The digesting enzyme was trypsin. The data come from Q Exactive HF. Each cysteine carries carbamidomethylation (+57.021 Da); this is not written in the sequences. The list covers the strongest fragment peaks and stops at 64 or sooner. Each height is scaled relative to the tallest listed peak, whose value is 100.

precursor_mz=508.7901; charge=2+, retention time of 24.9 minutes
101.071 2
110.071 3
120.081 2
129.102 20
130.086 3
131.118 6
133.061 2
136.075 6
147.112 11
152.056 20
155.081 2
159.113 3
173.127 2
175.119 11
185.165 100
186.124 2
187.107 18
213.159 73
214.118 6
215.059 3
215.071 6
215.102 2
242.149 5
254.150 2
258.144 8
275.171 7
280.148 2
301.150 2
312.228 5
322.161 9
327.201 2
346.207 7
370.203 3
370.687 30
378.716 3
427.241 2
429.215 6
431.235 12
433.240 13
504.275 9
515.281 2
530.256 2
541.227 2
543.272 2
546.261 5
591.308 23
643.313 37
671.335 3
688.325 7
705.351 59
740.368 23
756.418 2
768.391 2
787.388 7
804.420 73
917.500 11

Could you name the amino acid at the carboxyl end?
Residue: lysine (K).

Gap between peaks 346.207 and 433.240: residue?
They sit 87.033 apart, and that matches serine (S) (residue mass 87.032).

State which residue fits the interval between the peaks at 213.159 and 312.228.
Peak-to-peak difference 99.069; matches valine (V), residue mass 99.068.

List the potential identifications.
VLVNSASAQK [99%]

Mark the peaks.
y(1) +K 147.112; y(2) +Q 275.171; y(3) +A 346.207; y(4) +S 433.240; y(5) +A 504.275; y(6) +S 591.308; y(7) +N 705.351; y(8) +V 804.420; y(9) +L 917.500; b(2) +VL 213.159; b(3) +V 312.228; y(1)-18 129.102; y(1)-17 130.086; y(2)-17 258.144; y(7)-17 688.325; y(8)-17 787.388; a(2) 185.165; internal-VN-28 186.124; internal-VN 214.118; internal-VNS 301.150; internal-LVN 327.201; imm(Q) 101.071

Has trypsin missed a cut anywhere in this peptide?
Missed sites: 0.

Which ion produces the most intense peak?
Ion: a(2). m/z: 185.165. Corresponds to the first 2 residues (VL), charge 1+, minus CO.

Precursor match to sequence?
We calculate m/z 508.7904, so the error is -0.6 ppm.

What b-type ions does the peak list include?
b2 and b3.